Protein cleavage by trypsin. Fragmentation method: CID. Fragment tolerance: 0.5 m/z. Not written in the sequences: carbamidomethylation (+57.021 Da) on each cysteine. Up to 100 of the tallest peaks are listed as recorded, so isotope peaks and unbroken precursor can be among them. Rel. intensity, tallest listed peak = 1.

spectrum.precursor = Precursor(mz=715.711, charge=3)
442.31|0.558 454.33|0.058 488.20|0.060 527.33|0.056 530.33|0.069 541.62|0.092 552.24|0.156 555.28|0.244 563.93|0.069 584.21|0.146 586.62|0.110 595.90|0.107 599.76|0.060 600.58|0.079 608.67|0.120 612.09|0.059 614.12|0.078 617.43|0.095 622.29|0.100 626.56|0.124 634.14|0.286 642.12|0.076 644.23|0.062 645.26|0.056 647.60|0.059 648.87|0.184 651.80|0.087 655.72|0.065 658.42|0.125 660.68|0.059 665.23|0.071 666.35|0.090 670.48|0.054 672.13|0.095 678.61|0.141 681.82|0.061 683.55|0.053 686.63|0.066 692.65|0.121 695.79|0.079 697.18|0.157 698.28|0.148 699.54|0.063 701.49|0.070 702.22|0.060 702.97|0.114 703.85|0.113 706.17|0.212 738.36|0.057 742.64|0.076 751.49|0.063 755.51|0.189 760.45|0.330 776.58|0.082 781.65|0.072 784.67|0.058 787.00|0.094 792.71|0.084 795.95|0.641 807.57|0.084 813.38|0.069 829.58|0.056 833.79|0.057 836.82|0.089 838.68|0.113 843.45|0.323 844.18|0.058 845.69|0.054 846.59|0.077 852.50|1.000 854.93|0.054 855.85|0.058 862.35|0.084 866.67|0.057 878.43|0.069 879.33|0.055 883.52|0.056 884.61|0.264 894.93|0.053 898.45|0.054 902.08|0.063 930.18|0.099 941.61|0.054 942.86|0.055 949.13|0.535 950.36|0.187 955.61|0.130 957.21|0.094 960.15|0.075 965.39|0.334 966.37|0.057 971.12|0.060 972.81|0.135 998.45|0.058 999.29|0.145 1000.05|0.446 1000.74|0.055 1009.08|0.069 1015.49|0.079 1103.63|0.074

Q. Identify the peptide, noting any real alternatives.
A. EGYRNILDAASAEEAIPVVK
How sure: very strong

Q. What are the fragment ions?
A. y4 442.31; b10^2+ 552.24; b11^2+ 595.90; y6 626.56; y7 755.51; b14^2+ 760.45; b15-18^2+ 787.00; b15^2+ 795.95; b16-18^2+ 843.45; b16^2+ 852.50; y8 884.61; y9 955.61; b19^2+ 1000.05; b9-17 1015.49; b10 1103.63

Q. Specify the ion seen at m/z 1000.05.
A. m/z 1000.05: b19^2+, the first 19 residues (EGYRNILDAASAEEAIPVV), charge 2+.

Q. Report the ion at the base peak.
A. Peak m/z 852.50 -> b16^2+: the first 16 residues (EGYRNILDAASAEEAI), charge 2+.